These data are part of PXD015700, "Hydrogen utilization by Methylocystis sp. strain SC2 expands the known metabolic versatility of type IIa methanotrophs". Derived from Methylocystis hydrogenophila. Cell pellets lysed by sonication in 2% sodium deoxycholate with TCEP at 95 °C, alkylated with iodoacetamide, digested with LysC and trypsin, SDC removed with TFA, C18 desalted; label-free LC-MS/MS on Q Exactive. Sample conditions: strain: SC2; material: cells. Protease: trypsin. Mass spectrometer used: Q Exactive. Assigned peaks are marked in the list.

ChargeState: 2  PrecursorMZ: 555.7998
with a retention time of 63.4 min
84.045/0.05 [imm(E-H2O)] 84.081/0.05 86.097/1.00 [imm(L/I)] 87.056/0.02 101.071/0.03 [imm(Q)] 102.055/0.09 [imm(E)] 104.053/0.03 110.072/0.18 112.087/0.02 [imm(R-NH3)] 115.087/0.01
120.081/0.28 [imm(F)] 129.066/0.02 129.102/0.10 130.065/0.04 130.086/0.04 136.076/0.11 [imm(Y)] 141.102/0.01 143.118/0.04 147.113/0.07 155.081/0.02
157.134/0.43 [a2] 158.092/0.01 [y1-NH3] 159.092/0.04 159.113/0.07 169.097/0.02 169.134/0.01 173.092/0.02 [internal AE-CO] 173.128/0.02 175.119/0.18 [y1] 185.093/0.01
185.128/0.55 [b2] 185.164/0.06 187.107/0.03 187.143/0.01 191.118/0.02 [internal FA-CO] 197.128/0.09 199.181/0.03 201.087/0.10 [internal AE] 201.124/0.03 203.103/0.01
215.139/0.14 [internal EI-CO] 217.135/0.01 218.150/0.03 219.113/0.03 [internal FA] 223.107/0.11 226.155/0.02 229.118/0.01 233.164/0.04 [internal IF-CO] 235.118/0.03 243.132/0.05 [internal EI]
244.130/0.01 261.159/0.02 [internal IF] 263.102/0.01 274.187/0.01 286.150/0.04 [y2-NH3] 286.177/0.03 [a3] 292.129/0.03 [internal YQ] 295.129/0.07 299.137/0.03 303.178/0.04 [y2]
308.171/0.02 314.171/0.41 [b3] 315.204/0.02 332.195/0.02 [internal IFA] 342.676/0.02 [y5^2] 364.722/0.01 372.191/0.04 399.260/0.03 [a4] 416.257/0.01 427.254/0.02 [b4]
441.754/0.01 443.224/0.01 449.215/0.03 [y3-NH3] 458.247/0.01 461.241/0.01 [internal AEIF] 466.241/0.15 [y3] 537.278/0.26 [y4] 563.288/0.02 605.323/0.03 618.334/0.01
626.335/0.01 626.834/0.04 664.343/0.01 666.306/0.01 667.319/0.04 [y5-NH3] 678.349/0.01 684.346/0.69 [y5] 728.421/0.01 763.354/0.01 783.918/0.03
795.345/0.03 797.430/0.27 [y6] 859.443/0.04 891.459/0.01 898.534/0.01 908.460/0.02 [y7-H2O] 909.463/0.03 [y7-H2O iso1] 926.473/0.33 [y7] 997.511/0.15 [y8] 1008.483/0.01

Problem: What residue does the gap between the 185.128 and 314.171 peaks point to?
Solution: The gap is 129.043, which matches glutamate (E), residue mass 129.043.

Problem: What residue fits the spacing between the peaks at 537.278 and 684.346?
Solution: The observed gap, 147.068, agrees with the residue mass of phenylalanine (F), 147.068.

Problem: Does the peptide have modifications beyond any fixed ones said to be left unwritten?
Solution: No, there is none to report.

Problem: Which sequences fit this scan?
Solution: LAEIFAYQR
Assignment confidence: 99%

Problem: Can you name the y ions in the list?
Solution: y1, y2, y3, y4, y5, y6, y7 and y8.